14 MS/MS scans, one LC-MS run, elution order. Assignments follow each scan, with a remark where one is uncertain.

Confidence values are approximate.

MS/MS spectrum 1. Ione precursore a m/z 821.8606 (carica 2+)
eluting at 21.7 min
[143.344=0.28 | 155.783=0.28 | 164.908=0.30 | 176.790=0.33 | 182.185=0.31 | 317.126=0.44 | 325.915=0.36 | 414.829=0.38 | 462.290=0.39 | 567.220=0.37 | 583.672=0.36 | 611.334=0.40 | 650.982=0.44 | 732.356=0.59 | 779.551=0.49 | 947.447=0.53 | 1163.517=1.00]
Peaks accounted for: 317.126 b3, 567.220 b5, 732.356 y7, 947.447 y9, 1163.517 y11
First choice: GVC(cam)YSESQSSASQPR
Conf.: 90%

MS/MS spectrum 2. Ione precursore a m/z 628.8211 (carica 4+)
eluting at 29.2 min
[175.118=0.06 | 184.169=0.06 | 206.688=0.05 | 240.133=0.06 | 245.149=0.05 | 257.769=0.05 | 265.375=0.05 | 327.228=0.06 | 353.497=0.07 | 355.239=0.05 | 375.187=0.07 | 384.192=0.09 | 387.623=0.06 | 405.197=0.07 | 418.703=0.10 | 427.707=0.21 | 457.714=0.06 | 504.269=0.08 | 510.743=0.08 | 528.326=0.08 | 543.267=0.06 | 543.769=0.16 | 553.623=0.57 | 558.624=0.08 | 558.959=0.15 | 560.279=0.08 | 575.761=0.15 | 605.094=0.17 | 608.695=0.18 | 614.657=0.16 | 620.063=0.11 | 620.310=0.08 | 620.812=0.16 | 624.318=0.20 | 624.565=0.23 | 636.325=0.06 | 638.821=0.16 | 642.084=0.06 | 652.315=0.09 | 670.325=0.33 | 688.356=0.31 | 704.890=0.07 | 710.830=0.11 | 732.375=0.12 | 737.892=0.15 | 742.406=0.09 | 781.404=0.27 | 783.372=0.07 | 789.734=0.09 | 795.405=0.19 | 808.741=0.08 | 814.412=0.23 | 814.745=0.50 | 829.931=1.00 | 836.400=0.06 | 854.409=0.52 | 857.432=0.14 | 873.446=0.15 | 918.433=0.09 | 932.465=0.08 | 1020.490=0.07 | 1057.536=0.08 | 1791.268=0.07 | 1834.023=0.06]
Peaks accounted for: 175.118 y1, 375.187 b9-H2O++, 384.192 b9++, 418.703 b10-H2O++, 427.707 b10++, 510.743 b12-H2O++, 553.623 y14+++, 560.279 b13-H2O++, 624.318 p-H2O++++, 624.565 p-NH3++++, 638.821 y10++, 652.315 b8-H2O, 670.325 b8, 688.356 y11++, 737.892 y12++, 781.404 y13++, 795.405 y22+++, 814.412 y23+++, 814.745 y23+++ isotope, 829.931 y14++, 836.400 b10-H2O, 854.409 b10, 873.446 y15++, 932.465 y7, 1020.490 b12-H2O, 1057.536 y19++
First choice: AGGGRPSSPSPSVVSEKEKEELER
Conf.: 99%

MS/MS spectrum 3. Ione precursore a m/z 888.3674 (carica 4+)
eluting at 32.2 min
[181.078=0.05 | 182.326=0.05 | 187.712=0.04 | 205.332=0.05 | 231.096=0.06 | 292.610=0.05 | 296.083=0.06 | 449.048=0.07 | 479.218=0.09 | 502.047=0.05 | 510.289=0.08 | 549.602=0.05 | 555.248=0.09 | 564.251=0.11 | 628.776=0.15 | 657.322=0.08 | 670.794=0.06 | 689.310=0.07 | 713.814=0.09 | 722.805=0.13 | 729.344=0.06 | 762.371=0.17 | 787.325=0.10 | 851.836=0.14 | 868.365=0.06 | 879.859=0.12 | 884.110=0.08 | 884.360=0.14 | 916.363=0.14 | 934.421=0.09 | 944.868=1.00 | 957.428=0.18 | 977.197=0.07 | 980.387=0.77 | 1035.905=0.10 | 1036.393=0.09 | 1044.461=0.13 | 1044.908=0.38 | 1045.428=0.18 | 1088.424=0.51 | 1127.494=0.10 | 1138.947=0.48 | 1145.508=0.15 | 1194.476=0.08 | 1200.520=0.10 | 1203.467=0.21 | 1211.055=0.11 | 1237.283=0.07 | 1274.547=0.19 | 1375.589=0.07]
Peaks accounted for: 231.096 TE internal, 510.289 b5, 657.322 b6, 762.371 y6, 851.836 y14++, 884.110 p-NH3++++, 884.360 p-NH3++++ isotope, 916.363 y15++, 934.421 y8, 944.868 y16++, 957.428 b9, 980.387 y17++, 1035.905 y18-H2O++, 1036.393 y18-NH3++, 1044.461 b10, 1044.908 y18++, 1088.424 y19++, 1127.494 b11-H2O, 1138.947 y20++, 1145.508 b11, 1200.520 y10, 1203.467 y21++, 1274.547 b12, 1375.589 b13
First choice: TPTPLM(ox)ANDSTETSEAGEEEEDHEGDSENKER
Conf.: 95%

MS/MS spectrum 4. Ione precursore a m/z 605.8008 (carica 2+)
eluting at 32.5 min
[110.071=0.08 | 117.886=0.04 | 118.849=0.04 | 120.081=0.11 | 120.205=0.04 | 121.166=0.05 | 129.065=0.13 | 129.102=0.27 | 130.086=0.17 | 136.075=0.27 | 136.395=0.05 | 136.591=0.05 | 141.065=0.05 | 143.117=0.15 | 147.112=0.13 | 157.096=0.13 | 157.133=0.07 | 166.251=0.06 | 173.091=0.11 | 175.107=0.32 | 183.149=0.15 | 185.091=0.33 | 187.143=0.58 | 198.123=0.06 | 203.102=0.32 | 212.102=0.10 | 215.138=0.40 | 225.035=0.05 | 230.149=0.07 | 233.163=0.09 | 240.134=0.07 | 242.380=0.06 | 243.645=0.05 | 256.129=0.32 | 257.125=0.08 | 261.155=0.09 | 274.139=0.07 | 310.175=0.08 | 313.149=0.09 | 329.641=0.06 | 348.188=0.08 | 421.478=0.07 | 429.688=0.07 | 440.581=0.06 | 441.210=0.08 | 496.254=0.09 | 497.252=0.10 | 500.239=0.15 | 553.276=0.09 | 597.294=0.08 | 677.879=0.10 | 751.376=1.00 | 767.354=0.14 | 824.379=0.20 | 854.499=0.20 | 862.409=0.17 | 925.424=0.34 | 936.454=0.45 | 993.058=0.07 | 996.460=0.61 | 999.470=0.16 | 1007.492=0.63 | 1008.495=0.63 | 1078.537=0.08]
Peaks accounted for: 129.102 y1-H2O, 130.086 y1-NH3, 136.075 immonium Y, 147.112 y1, 187.143 a2, 215.138 b2, 261.155 y3, 767.354 y7, 824.379 y8, 925.424 y9, 996.460 y10
First choice: TLATGYEVDGGK
Conf.: 98%
Looks chimeric with: TTAGQPTGWYK (2+, m/z 605.30): 203.102 b2, 274.139 b3, 310.175 y2, 496.254 y3, 553.276 y4, 751.376 y6, 936.454 y8, 1007.492 y9

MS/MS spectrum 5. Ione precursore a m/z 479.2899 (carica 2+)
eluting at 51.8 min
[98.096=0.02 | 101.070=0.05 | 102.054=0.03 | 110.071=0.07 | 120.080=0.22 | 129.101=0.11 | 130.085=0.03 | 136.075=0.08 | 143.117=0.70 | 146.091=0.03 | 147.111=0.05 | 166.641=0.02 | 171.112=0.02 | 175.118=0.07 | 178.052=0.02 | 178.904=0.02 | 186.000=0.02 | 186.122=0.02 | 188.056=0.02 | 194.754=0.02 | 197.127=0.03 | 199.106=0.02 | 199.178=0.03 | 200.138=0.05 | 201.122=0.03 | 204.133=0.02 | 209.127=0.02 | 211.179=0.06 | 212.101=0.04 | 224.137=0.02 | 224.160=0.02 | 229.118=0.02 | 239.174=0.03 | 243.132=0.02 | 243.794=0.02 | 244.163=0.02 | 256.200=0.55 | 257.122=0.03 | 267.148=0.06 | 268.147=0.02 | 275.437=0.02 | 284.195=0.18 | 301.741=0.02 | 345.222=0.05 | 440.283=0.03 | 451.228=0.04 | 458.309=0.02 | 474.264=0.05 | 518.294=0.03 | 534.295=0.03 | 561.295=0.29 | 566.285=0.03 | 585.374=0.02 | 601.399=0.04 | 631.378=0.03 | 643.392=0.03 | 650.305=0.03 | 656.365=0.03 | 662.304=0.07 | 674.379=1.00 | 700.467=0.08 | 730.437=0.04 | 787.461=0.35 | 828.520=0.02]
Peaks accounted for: 129.101 y1-H2O, 130.085 y1-NH3, 147.111 y1, 186.122 y2-H2O, 204.133 y2, 256.200 a3, 284.195 b3, 440.283 b5, 518.294 y6, 656.365 y8-H2O, 674.379 y8
First choice: IAVVGASGVGK
Conf.: 90%

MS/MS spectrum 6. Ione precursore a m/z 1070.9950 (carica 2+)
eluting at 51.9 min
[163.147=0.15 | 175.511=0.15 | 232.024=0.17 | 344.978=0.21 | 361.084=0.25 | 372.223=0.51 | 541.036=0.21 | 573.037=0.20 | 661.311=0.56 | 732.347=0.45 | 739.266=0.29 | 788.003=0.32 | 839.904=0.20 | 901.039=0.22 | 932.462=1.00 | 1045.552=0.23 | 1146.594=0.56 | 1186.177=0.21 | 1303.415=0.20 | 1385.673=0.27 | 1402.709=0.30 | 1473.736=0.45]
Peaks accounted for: 372.223 y3, 661.311 y6, 732.347 y7, 739.266 b6, 932.462 y9, 1045.552 y10, 1146.594 y11, 1385.673 y13-NH3, 1402.709 y13, 1473.736 y14
First choice: SYEC(cam)QAQQTISLASSDPQK
Conf.: 90%

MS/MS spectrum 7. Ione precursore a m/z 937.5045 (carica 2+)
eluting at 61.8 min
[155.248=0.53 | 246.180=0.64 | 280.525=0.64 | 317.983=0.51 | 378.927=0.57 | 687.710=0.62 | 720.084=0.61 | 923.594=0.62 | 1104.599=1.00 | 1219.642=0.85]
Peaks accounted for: 246.180 y2, 1104.599 y10, 1219.642 y11
First choice: KVEQGLDFAVQGQLDVK
Conf.: 60%
Next best: anything else (prob. 40%)

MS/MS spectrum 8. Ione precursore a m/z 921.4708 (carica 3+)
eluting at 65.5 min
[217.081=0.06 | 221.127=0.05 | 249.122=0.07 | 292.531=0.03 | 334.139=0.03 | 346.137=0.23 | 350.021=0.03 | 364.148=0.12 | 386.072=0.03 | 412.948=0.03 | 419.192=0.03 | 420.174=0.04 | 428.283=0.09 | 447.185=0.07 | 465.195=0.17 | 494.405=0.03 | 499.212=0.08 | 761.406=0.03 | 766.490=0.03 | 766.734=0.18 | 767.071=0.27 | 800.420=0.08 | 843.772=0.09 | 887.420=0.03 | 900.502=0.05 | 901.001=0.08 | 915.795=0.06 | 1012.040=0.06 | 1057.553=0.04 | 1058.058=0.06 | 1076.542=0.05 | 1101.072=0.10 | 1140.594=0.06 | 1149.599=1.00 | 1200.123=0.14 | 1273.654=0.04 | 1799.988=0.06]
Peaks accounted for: 217.081 b2, 221.127 TF-CO internal, 249.122 TF internal, 346.137 b3-H2O, 364.148 b3, 447.185 b4-H2O, 465.195 b4, 499.212 PSGQE internal, 800.420 y21+++, 887.420 b16++, 900.502 y15++, 901.001 y15++ isotope, 915.795 p-NH3+++, 1057.553 y18++, 1058.058 y18++ isotope, 1101.072 y19++, 1140.594 y20-H2O++, 1149.599 y20++, 1200.123 y21++, 1273.654 y22++, 1799.988 y15
First choice: DTFTPSGQEPILTEKETELKLEEK
Conf.: 90%

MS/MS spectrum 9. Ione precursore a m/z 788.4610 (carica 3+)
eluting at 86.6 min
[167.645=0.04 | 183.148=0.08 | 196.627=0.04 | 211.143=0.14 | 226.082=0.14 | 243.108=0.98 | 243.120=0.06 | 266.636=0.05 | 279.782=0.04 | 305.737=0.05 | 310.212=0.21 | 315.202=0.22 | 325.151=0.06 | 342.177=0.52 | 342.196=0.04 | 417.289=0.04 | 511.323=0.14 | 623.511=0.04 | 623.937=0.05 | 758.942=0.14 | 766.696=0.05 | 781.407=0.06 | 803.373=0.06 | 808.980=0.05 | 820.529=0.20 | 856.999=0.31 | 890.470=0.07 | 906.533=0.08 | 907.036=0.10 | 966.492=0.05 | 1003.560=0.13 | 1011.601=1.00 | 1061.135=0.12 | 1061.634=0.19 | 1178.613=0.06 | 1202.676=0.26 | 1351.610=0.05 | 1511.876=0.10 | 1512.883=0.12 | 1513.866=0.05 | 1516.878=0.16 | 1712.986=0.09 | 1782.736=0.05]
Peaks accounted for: 183.148 PI-CO internal, 211.143 PI internal, 226.082 b2-NH3, 243.108 b2, 310.212 VPI internal, 315.202 y3, 325.151 b3-NH3, 342.177 b3, 511.323 y5, 758.942 y14++, 820.529 y8, 856.999 y16++, 906.533 y17++, 907.036 y17++ isotope, 1011.601 y19++, 1061.135 y20++, 1061.634 y20++ isotope, 1516.878 y14, 1712.986 y16
First choice: NQVPIVPVPLKDQDPLVPVPAK
Conf.: 90%

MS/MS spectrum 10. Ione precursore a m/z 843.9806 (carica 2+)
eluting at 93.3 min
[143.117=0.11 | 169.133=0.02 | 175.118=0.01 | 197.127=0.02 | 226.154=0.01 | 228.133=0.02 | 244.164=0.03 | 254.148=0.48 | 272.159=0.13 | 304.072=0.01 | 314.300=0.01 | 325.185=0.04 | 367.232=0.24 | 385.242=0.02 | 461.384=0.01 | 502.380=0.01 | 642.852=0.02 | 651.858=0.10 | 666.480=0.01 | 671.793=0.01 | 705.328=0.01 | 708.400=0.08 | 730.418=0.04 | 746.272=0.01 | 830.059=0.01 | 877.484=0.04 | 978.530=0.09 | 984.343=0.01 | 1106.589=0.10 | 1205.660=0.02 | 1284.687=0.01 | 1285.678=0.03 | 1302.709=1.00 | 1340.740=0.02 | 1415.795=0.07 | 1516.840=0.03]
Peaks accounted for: 244.164 a3, 254.148 b3-H2O, 272.159 b3, 367.232 b4-H2O, 385.242 b4, 642.852 y12-H2O++, 651.858 y12++, 708.400 y13++, 1284.687 y12-H2O, 1285.678 y12-NH3, 1302.709 y12, 1415.795 y13
First choice: ALSLLLHAADISHPTK
Conf.: 55%
Next best: anything else (prob. 45%)

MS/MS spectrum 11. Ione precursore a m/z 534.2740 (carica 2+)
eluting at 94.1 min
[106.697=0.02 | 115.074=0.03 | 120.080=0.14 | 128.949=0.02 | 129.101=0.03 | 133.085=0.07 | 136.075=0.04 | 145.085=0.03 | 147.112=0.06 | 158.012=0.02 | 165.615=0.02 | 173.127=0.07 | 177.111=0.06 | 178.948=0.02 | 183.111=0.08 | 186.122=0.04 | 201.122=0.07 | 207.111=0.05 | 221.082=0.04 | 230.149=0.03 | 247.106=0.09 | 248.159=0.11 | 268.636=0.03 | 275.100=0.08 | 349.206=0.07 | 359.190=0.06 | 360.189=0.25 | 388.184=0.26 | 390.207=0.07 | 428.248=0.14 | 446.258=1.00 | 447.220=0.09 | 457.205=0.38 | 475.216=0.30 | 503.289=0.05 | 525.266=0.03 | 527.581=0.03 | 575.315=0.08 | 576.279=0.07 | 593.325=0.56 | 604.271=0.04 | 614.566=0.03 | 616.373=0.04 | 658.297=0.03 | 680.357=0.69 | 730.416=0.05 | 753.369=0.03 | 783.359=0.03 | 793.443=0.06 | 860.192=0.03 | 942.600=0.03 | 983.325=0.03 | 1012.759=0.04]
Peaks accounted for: 129.101 y1-H2O, 147.112 y1, 173.127 SL-CO internal, 183.111 SL-H2O internal, 186.122 GK internal, 201.122 SL internal, 230.149 y2-CH4SO, 388.184 b4, 447.220 LVSM(ox) internal, 457.205 b5-H2O, 475.216 b5, 525.266 p-H2O++, 575.315 y5-H2O, 593.325 y5, 680.357 y6
First choice: SGKDSLVSM(ox)K
Conf.: 65%
Next best: anything else (prob. 35%)

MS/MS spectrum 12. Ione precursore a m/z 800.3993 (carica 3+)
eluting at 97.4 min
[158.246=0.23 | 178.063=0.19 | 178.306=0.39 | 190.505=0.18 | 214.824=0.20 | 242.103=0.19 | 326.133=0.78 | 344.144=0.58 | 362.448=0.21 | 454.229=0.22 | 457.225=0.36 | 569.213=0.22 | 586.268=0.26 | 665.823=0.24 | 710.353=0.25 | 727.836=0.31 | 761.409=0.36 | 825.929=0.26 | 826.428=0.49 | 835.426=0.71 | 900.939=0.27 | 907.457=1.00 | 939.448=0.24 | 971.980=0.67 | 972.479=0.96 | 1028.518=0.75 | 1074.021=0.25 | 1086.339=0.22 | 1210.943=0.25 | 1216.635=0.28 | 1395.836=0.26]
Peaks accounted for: 326.133 b3-H2O, 344.144 b3, 457.225 b4, 586.268 b5, 761.409 y13++, 825.929 y14++, 826.428 y14++ isotope, 835.426 y7, 907.457 y15++, 971.980 y16++, 972.479 y16++ isotope, 1028.518 y17++
First choice: (ac)-ATELEYESVLC(cam)VKPDVSVYR
Conf.: 90%

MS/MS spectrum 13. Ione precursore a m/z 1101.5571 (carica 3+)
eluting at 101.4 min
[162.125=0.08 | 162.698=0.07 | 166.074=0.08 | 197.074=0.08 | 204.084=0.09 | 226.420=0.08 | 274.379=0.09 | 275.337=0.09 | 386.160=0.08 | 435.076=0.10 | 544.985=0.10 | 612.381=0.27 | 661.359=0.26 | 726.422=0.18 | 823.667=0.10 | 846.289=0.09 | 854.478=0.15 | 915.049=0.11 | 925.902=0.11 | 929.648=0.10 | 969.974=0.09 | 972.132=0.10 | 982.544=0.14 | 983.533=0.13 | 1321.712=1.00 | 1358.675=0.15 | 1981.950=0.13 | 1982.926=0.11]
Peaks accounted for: 612.381 y5, 661.359 y11++, 726.422 y6, 854.478 y7, 982.544 y8, 1321.712 y11, 1358.675 b13, 1981.950 b18
First choice: KLDLDNSGSLSVEEFM(ox)SLPELQQNPLVQR
Conf.: 60%
Next best: anything else (prob. 40%)

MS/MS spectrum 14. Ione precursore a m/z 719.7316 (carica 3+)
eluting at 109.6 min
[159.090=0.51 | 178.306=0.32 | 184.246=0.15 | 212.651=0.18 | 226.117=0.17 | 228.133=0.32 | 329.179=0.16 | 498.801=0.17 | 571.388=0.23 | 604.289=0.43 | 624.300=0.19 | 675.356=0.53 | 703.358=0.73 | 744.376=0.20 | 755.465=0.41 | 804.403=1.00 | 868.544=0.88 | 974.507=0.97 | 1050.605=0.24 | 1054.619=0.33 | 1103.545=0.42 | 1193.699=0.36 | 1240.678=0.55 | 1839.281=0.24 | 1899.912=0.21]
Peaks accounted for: 159.090 immonium W, 228.133 VQ internal, 604.289 y5, 703.358 y6, 755.465 b7, 804.403 y7, 868.544 b8, 974.507 y9, 1054.619 b9, 1103.545 y10, 1240.678 b11
First choice: KGLTLIELWEGLTVDDVQK
Conf.: 90%

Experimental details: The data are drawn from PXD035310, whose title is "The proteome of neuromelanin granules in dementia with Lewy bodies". The sample was prepared from Homo sapiens. Exploratory study of the proteome of neuromelanin granules and the surrounding substantia nigra tissue, isolated by laser microdissection from post-mortem brains of dementia with Lewy bodies cases and healthy controls. Global label-free data-dependent proteomics was validated by targeted parallel reaction monitoring. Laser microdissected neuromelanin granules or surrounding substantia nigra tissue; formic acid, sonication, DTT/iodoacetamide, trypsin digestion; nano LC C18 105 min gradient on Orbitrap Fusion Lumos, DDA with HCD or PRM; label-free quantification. The protein sample was treated with trypsin for digestion. Instrument: Orbitrap Fusion Lumos, HCD.